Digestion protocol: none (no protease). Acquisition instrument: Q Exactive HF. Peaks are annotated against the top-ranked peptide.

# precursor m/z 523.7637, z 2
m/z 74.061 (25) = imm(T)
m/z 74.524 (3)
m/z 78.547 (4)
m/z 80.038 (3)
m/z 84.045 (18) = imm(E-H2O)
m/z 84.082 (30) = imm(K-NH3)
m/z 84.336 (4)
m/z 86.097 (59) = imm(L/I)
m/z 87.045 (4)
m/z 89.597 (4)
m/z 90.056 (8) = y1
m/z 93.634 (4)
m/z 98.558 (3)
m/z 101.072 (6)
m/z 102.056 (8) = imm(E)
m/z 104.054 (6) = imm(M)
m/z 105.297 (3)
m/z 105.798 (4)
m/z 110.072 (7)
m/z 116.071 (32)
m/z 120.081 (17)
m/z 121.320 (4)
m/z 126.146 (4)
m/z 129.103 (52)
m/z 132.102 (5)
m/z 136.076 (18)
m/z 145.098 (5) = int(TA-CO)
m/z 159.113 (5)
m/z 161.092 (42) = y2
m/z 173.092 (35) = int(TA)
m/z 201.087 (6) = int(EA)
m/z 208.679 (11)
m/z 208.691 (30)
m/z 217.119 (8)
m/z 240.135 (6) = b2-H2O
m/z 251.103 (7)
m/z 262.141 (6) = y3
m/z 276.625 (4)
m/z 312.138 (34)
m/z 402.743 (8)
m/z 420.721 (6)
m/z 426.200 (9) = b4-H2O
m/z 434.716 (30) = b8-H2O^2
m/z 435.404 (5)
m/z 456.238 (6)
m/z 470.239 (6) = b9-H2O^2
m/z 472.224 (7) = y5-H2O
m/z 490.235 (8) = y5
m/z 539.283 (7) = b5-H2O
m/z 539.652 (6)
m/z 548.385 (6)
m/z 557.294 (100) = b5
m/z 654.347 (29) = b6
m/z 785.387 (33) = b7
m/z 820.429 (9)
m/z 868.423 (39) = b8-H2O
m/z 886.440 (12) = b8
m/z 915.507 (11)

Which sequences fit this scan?
KEADLPMTAA
Confidence in the match: 99%
Alternative assignments: none found

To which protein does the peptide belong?
DDB1- and CUL4-associated factor 1 (DCAF1, Q9Y4B6), residues 872 to 881.

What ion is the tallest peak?
Assignment for m/z 557.294: b5, i.e. the first 5 residues (KEADL), charge 1+.